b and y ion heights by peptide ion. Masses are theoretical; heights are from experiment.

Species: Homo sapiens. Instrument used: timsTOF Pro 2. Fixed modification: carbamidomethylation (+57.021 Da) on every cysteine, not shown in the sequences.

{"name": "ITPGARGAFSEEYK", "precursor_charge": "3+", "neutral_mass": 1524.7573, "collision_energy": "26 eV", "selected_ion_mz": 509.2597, "mz": [215.14,310.18,439.22,544.28,579.28,607.79,608.80,655.29,656.32,706.84,873.40,1087.55], "rel_int": [24,26,9,2,26,31,21,19,100,39,13,19], "annotation": ["b2","y2","y3","b11++","y10++","y11++","b12++","y5","y12++","y13++","y7","b11"]}

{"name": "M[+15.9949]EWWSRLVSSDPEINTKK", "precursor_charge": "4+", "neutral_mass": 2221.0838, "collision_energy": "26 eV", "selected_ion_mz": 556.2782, "mz": [277.09,415.24,463.16,472.76,490.30,596.28,603.38,609.32,697.31,732.43,829.48,1393.62], "rel_int": [65,100,95,56,97,71,89,77,83,48,68,20], "annotation": ["b2","y7++","b3","y8++","y4","b9++","y5","y11++","b11++","y6","y7","b11"]}

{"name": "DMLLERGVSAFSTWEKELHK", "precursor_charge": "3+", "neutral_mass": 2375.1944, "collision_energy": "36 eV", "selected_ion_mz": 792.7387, "mz": [247.07,284.17,327.70,397.26,473.24,485.26,526.30,579.30,653.83,654.39,704.35,731.87,758.39,781.40,783.44,797.39,815.41,914.48,952.49,969.52,990.48,1001.51,1009.03,1047.02,1065.57,1070.56,1072.55,1115.55,1157.59,1304.66,1407.69], "rel_int": [56,61,73,87,31,60,49,78,56,82,7,90,52,75,37,24,39,69,62,56,73,37,40,52,47,73,100,50,66,8,39], "annotation": ["b2","y2","y5++","y3","b4","y7++","y4","y9++","b12++","y5","b13++","y12++","b6","y13++","y6","b14++","b7","b8","y16++","y7","b17++","b9","y17++","b18++","y18++","y8","b10","b19++","y9","y10","b13"]}

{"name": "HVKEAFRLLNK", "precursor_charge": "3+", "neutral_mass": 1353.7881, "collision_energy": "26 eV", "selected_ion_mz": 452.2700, "mz": [237.13,283.16,365.23,431.27,434.74,491.29,494.27,495.79,547.83,559.84,565.31,604.85,609.37,643.42,712.38,790.49,861.53,990.57,1094.65], "rel_int": [46,71,34,62,68,56,39,75,68,100,42,72,62,22,48,55,12,36,40], "annotation": ["b2","b5++","b3","y7++","b7++","b8++","b4","y8++","b9++","y9++","b5","b10++","y10++","y5","b6","y6","y7","y8","b9"]}

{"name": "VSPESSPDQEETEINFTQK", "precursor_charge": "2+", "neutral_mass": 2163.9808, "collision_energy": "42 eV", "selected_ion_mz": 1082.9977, "mz": [275.17,500.24,587.27,637.33,750.41,799.35,1056.45,1578.73], "rel_int": [100,73,51,52,62,67,65,55], "annotation": ["y2","b5","b6","y5","y6","b8","b10","y13"]}

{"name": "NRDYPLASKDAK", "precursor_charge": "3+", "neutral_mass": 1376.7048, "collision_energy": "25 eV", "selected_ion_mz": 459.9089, "mz": [323.65,380.19,386.18,415.24,459.23,461.27,548.30,549.24,580.79,616.31,619.34,646.29,732.43,759.38,830.42,917.45,1160.57], "rel_int": [43,45,44,68,42,4,88,100,41,63,50,23,30,79,34,26,4], "annotation": ["b5++","b6++","b3","y8++","b8++","y4","y5","b4","b10++","b11++","y6","b5","y7","b6","b7","b8","b10"]}

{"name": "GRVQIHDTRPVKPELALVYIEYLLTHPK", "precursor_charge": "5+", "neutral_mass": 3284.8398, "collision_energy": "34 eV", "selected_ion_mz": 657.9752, "mz": [381.22,482.27,532.29,595.36,630.35,694.40,708.44,806.43,807.45,871.50,899.51,1000.55,1005.58,1087.12,1113.63], "rel_int": [97,76,38,100,21,55,66,25,18,43,46,25,33,51,38], "annotation": ["y3","y4","b9++","y5","b11++","b12++","y6","b7","b14++","y7","b16++","y8","b18++","b19++","y9"]}

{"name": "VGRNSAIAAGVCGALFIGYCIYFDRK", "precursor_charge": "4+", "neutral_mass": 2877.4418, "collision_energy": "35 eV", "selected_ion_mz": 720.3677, "mz": [303.21,385.22,418.24,420.74,449.25,514.27,565.31,585.31,607.31,667.83,698.39,699.37,728.37,741.37,769.43,797.91,833.43,840.47,841.46,861.94,897.49,939.49,941.95,996.56,1001.49,1020.00,1055.52,1091.03,1156.59,1157.58,1164.55,1221.57,1284.65,1334.66], "rel_int": [32,4,47,57,42,54,28,67,55,45,53,37,100,46,71,53,58,46,34,49,61,12,78,50,11,30,61,39,31,41,32,51,27,22], "annotation": ["y2","b8++","y3","b9++","b10++","b5","y4","b6","b13++","y10++","b7","b15++","y5","y11++","b8","y12++","y13++","b9","y6","y14++","b10","b19++","y15++","b11","y7","y17++","y18++","y19++","b12","b22++","y8","y9","b14","y10"]}

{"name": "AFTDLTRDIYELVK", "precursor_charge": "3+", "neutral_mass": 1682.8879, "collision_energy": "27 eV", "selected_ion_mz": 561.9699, "mz": [246.18,320.16,568.82,625.36,651.37,682.87,733.40,806.93,879.48,920.45,1196.59], "rel_int": [70,13,64,37,34,100,50,23,33,18,30], "annotation": ["y2","b3","y9++","y10++","y5","y11++","y12++","y13++","y7","b8","b10"]}

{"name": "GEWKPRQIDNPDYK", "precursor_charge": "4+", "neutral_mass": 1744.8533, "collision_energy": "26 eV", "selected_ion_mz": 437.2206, "mz": [310.18,377.70,425.20,441.73,501.25,522.26,636.30,661.34,754.40,864.41,882.46,995.54,1110.57], "rel_int": [66,52,41,52,44,100,28,28,37,25,20,12,34], "annotation": ["y2","b6++","y3","b7++","b4","y4","y5","b11++","b6","y7","b7","b8","b9"]}

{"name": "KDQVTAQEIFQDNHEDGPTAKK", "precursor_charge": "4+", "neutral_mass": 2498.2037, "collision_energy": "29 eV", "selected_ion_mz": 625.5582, "mz": [301.19,372.19,423.22,450.72,471.26,507.27,544.35,572.30,601.37,606.29,643.34,670.32,716.39,743.85,771.40,800.39,845.44,864.91,900.44,928.94,982.50,1013.53,1160.59], "rel_int": [44,20,58,43,31,34,37,32,38,37,48,38,24,100,21,62,8,38,38,37,12,22,7], "annotation": ["y6++","b3","y8++","b8++","b4","b9++","y5","b5","y6","y11++","b6","y12++","y7","y13++","b7","y14++","y8","y15++","b8","y16++","y9","b9","b10"]}

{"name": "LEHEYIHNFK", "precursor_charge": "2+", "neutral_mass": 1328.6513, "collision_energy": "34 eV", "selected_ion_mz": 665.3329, "mz": [294.18,380.19,408.22,509.24,545.28,785.38,821.43,922.44,950.47,1036.48,1087.53,1183.55], "rel_int": [59,97,78,75,96,57,72,85,100,7,80,30], "annotation": ["y2","b3","y3","b4","y4","b6","y6","b7","y7","b8","y8","b9"]}